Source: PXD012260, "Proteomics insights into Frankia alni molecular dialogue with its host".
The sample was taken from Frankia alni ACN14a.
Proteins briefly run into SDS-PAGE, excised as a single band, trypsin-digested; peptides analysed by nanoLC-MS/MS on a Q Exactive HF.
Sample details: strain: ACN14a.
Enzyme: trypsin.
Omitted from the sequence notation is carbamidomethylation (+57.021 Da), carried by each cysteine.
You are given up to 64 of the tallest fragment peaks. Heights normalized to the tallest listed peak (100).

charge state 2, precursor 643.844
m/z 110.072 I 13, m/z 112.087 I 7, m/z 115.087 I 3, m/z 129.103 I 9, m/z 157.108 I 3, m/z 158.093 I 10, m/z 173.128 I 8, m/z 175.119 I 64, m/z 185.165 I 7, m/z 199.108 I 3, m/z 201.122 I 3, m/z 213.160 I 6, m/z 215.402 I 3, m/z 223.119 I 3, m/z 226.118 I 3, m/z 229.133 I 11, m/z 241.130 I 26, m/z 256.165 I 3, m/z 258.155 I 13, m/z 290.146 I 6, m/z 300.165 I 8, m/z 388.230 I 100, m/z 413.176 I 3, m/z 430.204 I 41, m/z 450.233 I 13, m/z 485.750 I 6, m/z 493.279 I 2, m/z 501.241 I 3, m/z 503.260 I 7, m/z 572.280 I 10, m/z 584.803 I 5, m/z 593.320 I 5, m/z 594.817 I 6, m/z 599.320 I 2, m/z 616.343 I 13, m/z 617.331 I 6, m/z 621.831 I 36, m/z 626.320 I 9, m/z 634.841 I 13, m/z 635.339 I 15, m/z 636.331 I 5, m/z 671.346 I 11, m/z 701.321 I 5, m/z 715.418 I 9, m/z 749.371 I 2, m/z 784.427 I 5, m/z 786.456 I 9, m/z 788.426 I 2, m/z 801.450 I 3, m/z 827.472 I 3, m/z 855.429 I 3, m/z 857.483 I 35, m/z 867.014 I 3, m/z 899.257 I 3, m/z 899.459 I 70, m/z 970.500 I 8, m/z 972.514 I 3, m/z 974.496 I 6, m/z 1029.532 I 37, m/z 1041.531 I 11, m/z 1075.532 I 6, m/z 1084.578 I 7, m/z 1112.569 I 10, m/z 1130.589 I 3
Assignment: TRGDAAVLDAAAR
Match probability: 0.99
Elemental formula: C52H91N19O19; Cleavages seen: 12 of 12; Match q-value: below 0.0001; From protein: Histidinol dehydrogenase (hisD, Q0RFU6); Location: 44-56; Order taken from the database: none
Peak annotations:
m/z 110.072 I 13 (unknown), m/z 112.087 I 7 (immonium R-NH3), m/z 115.087 I 3 (unknown), m/z 129.103 I 9 (unknown), m/z 157.108 I 3 (y1-H2O), m/z 158.093 I 10 (y1-NH3), m/z 173.128 I 8 (unknown), m/z 175.119 I 64 (y1), m/z 185.165 I 7 (int VL-CO), m/z 199.108 I 3 (unknown), m/z 201.122 I 3 (unknown), m/z 213.160 I 6 (int VL), m/z 215.402 I 3 (unknown), m/z 223.119 I 3 (unknown), m/z 226.118 I 3 (unknown), m/z 229.133 I 11 (y2-NH3), m/z 241.130 I 26 (b2-NH3), m/z 256.165 I 3 (unknown), m/z 258.155 I 13 (b2), m/z 290.146 I 6 (unknown), m/z 300.165 I 8 (y3-NH3), m/z 388.230 I 100 (y4), m/z 413.176 I 3 (b4-NH3), m/z 430.204 I 41 (b4), m/z 450.233 I 13 (b9++), m/z 485.750 I 6 (b10++), m/z 493.279 I 2 (unknown), m/z 501.241 I 3 (b5), m/z 503.260 I 7 (y5), m/z 572.280 I 10 (b6), m/z 584.803 I 5 (y12-NH3++), m/z 593.320 I 5 (y12++), m/z 594.817 I 6 (unknown), m/z 599.320 I 2 (y6-NH3), m/z 616.343 I 13 (y6), m/z 617.331 I 6 (unknown), m/z 621.831 I 36 (unknown), m/z 626.320 I 9 (unknown), m/z 634.841 I 13 (precursor-H2O++), m/z 635.339 I 15 (precursor-H2O++ iso1), m/z 636.331 I 5 (unknown), m/z 671.346 I 11 (b7), m/z 701.321 I 5 (unknown), m/z 715.418 I 9 (y7), m/z 749.371 I 2 (unknown), m/z 784.427 I 5 (b8), m/z 786.456 I 9 (y8), m/z 788.426 I 2 (unknown), m/z 801.450 I 3 (unknown), m/z 827.472 I 3 (unknown), m/z 855.429 I 3 (unknown), m/z 857.483 I 35 (y9), m/z 867.014 I 3 (unknown), m/z 899.257 I 3 (unknown), m/z 899.459 I 70 (b9), m/z 970.500 I 8 (b10), m/z 972.514 I 3 (y10), m/z 974.496 I 6 (unknown), m/z 1029.532 I 37 (y11), m/z 1041.531 I 11 (b11), m/z 1075.532 I 6 (unknown), m/z 1084.578 I 7 (a12), m/z 1112.569 I 10 (b12), m/z 1130.589 I 3 (unknown)